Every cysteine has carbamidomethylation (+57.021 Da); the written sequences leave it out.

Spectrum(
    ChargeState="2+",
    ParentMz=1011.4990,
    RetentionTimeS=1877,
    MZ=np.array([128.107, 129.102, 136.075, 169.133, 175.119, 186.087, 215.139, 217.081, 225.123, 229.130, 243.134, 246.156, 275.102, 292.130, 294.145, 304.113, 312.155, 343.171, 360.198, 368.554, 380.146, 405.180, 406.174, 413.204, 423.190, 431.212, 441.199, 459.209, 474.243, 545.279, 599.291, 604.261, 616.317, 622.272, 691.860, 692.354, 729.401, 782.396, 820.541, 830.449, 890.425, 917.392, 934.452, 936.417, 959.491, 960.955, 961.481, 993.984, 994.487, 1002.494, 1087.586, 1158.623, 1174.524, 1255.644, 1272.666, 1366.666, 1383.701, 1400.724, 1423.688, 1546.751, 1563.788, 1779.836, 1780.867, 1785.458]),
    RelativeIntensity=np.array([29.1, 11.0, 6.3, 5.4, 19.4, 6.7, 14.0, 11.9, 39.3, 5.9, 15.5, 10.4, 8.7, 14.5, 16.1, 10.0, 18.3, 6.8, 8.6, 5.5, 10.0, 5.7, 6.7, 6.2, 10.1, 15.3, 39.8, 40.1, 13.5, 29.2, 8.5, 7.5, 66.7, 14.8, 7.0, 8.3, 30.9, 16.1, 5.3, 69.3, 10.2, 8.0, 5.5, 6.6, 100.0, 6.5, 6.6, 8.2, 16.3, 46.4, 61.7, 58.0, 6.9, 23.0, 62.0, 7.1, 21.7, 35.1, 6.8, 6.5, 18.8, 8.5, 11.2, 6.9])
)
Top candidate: (+42.01)-LSSEYQNAKETIAANNAR
Posterior probability: 90%
Calculated monoisotopic mass: 2020.9814 Da | Backbone bonds with an ion: 15 of 17 | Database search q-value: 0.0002
Fragment annotation:
128.107 a1
136.075 immonium Y
175.119 y1
186.087 internal NA
215.139 a2
217.081 internal SE
225.123 b2-H2O
229.130 y2-NH3
243.134 b2
246.156 y2
292.130 internal YQ
304.113 internal SSE
312.155 b3-H2O
343.171 y3-NH3
360.198 y3
380.146 internal SEY
406.174 internal YQN
431.212 a4
441.199 b4-H2O
459.209 b4
474.243 y4
545.279 y5
599.291 y6-NH3
604.261 b5-H2O
616.317 y6
622.272 b5
691.860 y13-H2O(2+)
692.354 y13-NH3(2+)
729.401 y7
782.396 y14(2+)
830.449 y8
917.392 b8-H2O
959.491 y9
1002.494 prec-H2O(2+)
1087.586 y10
1158.623 y11
1255.644 y12-NH3
1272.666 y12
1383.701 y13-NH3
1400.724 y13
1546.751 y14-NH3
1563.788 y14

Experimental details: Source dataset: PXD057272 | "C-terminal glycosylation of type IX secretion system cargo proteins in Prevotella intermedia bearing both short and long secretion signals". Sample from Prevotella intermedia ATCC 25611 = DSM 20706. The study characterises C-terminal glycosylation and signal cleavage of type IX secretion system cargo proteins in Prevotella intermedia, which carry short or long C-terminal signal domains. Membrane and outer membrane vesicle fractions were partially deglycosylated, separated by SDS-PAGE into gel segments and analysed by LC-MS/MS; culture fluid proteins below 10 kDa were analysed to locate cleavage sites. Recorded for this sample: strain: ATCC 25611; medium: brain-heart infusion and tryptic soy broth with hemin, vitamin K and cysteine; time: 24 h growth. The digesting enzyme was trypsin. MS/MS acquired on Orbitrap Fusion Lumos.